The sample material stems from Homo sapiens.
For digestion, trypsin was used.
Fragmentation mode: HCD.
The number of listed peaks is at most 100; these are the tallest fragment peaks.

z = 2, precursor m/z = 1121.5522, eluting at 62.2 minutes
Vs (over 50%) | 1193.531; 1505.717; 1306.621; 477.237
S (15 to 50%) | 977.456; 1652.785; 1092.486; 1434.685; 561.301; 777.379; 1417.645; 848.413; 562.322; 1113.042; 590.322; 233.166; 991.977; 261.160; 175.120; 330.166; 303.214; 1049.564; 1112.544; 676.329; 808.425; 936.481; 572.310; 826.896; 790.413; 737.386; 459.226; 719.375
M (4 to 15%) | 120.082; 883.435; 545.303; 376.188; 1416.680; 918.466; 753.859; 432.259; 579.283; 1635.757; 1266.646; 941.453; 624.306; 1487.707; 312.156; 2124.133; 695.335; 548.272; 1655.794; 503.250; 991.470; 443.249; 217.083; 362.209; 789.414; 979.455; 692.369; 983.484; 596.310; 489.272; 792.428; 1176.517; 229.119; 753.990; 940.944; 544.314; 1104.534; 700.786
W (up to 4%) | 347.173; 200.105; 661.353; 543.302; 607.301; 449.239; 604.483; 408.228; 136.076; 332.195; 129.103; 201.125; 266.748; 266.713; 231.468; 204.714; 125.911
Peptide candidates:
* FLTDLFAQLTDEATDEEKR, probability 99%
Monoisotopic mass: 2241.0801 Da
Error: +4.3 ppm
Explained intensity: 87%
From protein: Serine/threonine-protein phosphatase 4 regulatory subunit 3A (PPP4R3A, Q6IN85)
Taxon: Homo sapiens
Order not shown by the fragments: F1-L2
Peak labels: imm(F) (120.082), y1 (175.120), AQ internal (200.105), DL-CO internal (201.125), TD internal (217.083), DL internal (229.119), a2 (233.166), b2 (261.160), y2 (303.214), LTD-H2O internal (312.156), LTD internal (330.166), FAQ internal (347.173), b3 (362.209), DLF internal (376.188), y3 (432.259), LTDL internal (443.249), a4 (449.239), b4-H2O (459.226), b4 (477.237), y4 (561.301), a5 (562.322), b5-H2O (572.310), b5 (590.322), y5 (676.329), b6-H2O (719.375), b6 (737.386), y6 (777.379), b7-H2O (790.413), b7 (808.425), y14++ (826.896), y7 (848.413), y15++ (883.435), b8-H2O (918.466), b8 (936.481), y16++ (940.944), y16++ isotope (941.453), y8 (977.456), y17++ (991.470), b9 (1049.564), y9 (1092.486), precursor-H2O++ (1112.544), precursor-NH3++ (1113.042), y10-NH3 (1176.517), y10 (1193.531), y11 (1306.621), y12-H2O (1416.680), y12-NH3 (1417.645), y12 (1434.685), y13-H2O (1487.707), y13 (1505.717), y14-NH3 (1635.757), y14 (1652.785)